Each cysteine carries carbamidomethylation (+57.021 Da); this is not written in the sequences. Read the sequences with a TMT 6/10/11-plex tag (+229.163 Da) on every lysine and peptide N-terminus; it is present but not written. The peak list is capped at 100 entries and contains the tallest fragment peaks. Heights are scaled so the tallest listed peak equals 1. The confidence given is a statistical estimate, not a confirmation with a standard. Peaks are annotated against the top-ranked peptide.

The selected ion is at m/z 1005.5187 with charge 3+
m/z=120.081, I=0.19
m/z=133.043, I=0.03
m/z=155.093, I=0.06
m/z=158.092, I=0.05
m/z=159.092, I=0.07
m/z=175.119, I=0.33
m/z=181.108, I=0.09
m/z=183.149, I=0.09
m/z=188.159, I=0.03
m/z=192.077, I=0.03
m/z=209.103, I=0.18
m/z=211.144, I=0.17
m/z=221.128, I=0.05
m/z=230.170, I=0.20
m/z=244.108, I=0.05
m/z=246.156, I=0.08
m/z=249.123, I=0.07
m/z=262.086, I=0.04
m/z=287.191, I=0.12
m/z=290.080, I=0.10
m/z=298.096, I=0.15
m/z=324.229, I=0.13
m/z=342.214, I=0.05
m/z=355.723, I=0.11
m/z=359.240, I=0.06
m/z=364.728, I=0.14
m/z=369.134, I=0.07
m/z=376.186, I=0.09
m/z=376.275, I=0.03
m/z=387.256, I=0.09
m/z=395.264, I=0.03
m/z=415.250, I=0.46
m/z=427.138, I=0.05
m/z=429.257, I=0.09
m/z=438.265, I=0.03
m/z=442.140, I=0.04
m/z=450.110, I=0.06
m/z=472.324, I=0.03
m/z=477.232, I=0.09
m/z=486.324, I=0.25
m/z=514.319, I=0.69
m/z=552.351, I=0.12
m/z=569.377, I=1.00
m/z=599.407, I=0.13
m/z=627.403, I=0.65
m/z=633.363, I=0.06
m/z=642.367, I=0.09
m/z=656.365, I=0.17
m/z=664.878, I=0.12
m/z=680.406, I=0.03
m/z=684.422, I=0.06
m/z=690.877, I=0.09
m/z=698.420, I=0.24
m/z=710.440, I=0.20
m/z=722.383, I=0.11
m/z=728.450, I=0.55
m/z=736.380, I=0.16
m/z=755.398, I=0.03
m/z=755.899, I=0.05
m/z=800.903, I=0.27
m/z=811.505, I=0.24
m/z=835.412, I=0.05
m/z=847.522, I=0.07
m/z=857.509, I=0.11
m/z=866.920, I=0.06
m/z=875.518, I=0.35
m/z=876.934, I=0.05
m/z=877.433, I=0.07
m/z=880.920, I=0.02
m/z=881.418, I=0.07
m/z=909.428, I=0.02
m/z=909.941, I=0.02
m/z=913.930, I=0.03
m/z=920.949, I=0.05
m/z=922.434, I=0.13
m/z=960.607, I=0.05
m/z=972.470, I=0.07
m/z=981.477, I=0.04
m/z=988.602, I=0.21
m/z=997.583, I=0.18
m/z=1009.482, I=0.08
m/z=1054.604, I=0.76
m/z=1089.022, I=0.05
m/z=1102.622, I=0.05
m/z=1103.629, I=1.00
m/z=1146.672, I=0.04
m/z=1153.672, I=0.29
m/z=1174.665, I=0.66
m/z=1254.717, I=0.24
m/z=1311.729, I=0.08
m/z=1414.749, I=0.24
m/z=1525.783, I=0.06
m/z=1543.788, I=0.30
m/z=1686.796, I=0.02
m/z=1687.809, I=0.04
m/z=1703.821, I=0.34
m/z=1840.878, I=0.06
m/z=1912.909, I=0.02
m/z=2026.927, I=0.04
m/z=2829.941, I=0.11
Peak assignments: 120.081 F immonium; 133.043 C(cam) immonium; 158.092 y1-NH3; 159.092 W immonium; 175.119 y1; 181.108 int(AH-CO); 183.149 int(PL-CO); 209.103 int(AH); 211.144 int(PL); 221.128 int(TF-CO); 230.170 cleaved tag; 244.108 int(GW); 246.156 y2; 249.123 int(TF); 262.086 int(CT); 287.191 b1; 290.080 int(CE); 298.096 int(HC); 324.229 int(PLL); 342.214 y3-NH3; 359.240 y3; 369.134 int(AHC); 376.186 int(FLD); 387.256 a2; 395.264 int(PLLA); 415.250 b2; 427.138 int(HCE); 450.110 int(CEC); 472.324 y4; 477.232 int(TFLD); 486.324 a3; 514.319 b3; 552.351 y5-NH3; 569.377 y5; 599.407 a4; 627.403 b4; 656.365 b10(2+); 680.406 y6-H2O; 698.420 y6; 710.440 b5-H2O; 728.450 b5; 736.380 b11(2+); 800.903 b12(2+); 811.505 y7; 847.522 a6; 857.509 b6-H2O; 875.518 b6; 880.920 b13(2+); 920.949 y15(2+); 922.434 b14-H2O(2+); 960.607 a7; 972.470 b15-NH3(2+); 988.602 b7; 997.583 y8; 1009.482 b16(2+); 1054.604 y9; 1103.629 b8; 1146.672 a9; 1153.672 y10; 1174.665 b9; 1254.717 y11; 1311.729 b10; 1414.749 y12; 1525.783 y13-H2O; 1543.788 y13; 1686.796 y14-NH3; 1687.809 y14-NH3+i; 1703.821 y14; 1840.878 y15
Match: GQVITFLDAHCECTVGWLEPLLAR, confident
Modifications: only the fixed ones | Molecular formula: C132[13C]4H213N34[15N]O38S2 | Theoretical neutral mass: 3013.5357 Da | Cleavages seen: 23 of 23 | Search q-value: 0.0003 | Organism: Homo sapiens

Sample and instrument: Organism of origin: Homo sapiens. Experimental condition: material: lung tissue; clinical group: never-smoker lung adenocarcinoma without EGFR or ALK alteration; extract: tryptic peptides, high-pH reversed-phase fraction, global proteome; fraction: 11. Protease used: trypsin. Fragmentation: HCD; instrument: Q Exactive.